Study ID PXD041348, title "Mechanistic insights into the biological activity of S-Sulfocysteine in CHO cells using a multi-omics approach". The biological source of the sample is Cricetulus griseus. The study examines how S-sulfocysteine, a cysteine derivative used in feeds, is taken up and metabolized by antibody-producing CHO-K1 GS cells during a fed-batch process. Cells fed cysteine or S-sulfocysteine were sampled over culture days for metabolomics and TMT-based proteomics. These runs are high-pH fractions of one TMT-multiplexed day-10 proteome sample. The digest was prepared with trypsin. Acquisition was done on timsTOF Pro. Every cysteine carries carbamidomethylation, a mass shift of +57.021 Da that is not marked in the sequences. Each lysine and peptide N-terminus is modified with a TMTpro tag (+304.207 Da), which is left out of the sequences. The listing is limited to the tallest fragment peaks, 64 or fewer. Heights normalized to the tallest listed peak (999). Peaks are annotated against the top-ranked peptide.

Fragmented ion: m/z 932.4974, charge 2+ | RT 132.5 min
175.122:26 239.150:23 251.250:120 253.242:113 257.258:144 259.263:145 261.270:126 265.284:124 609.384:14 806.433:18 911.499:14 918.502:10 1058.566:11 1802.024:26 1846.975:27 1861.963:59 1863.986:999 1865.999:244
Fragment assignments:
  1863.986 p
  175.122 y1
  806.433 b4
  1058.566 y10
Sequences that fit: {"ISWDGILNAEQTGR": "60%", "anything else": "40%"}
Measured neutral mass: 1862.980 Da